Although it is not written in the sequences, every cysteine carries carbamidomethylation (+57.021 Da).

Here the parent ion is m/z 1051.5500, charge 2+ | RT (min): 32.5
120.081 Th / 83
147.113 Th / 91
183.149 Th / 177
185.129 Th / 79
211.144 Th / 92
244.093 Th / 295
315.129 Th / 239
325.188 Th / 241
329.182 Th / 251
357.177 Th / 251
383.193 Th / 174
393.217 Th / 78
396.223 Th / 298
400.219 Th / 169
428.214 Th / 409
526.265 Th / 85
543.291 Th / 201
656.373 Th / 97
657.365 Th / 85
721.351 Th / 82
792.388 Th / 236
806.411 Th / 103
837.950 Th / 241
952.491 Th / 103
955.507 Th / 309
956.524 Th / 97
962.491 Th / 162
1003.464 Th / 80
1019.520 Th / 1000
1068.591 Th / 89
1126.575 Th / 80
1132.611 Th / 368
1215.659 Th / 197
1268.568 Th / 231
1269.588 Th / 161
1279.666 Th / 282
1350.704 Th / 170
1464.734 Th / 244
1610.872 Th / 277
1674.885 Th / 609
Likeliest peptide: AGDLAPINAFIGGLAAQEVM[+15.9949]K, high
Mods: oxidation on M20; Molecular formula: C93H152N24O29S; Matched intensity: 75%; Backbone bonds with an ion: 13 of 20; Protein match: Ubiquitin-like modifier-activating enzyme 1 (UBA1, P22314); Residues: 391-411; Organism: Homo sapiens; Measured neutral mass: 2101.085 Da; Order taken from the database: A1-D3, P6-I7, G13-L14, A16-E18, V19-M20
Fragment matches: 147.113 is y1, 393.217 is y3, 721.351 is y6, 792.388 is y7, 962.491 is y9, 1019.520 is y10, 1132.611 is y11, 1279.666 is y12, 1350.704 is y13, 1464.734 is y14, 1674.885 is y16, 837.950 is y16(2+), 244.093 is b3, 357.177 is b4, 428.214 is b5, 806.411 is b9-NH3, 952.491 is b10-H2O, 329.182 is a4, 400.219 is a5, 183.149 is PI-CO internal, 185.129 is LA internal, 211.144 is PI internal, 325.188 is PIN internal, 396.223 is APIN internal, 543.291 is PINAF internal, 656.373 is PINAFI internal, 120.081 is Imm-F

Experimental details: This one is from Homo sapiens. Sample conditions: run type: fraction series; strain: HEK293; material: cells; fraction: 07. The technique used to fragment the peptides was HCD.